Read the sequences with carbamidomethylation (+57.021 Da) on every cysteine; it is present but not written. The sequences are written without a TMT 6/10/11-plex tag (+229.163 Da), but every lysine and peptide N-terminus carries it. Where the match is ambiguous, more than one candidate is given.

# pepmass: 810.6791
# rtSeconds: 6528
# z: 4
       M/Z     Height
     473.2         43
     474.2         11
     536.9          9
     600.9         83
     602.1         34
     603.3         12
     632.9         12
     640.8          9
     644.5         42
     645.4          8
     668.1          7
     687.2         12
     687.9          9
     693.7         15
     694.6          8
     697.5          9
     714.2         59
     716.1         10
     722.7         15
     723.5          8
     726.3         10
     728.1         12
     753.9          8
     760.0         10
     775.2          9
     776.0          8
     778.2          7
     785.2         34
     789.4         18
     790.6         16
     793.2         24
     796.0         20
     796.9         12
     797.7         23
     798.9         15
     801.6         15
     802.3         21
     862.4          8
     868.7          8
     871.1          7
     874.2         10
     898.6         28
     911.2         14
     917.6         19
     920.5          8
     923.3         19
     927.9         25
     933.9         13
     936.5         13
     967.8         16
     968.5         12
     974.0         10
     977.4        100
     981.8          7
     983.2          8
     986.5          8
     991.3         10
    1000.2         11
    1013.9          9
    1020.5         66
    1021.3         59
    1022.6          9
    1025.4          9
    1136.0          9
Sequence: MVQTIQAAAETAYDMVSPSTLSIEPK [0.90]
PTMs: only the fixed ones; Calculated mass: 3238.6871 Da; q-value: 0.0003; Taxon: Mus musculus; Neutral mass: 3238.687 Da; Order not fixed by the main ion series: M1-T11, Y13-V16, P18-E24, P25-K26
Peak labels:
473.2,y2
474.2,y2 iso1
600.9,y9²⁺
644.5,y10²⁺
785.2,b5-NH3 or y5-NH3
802.3,y5 or b5
898.6,y14²⁺
933.9,y15²⁺
977.4,b16²⁺
1020.5,b17²⁺

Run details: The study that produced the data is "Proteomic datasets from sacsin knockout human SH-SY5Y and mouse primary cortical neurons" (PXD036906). In terms of species, the sample is from Mus musculus. For digestion, trypsin was used. Precursors were fragmented using CID. Low-resolution MS/MS; allow 0.5 m/z on fragment masses.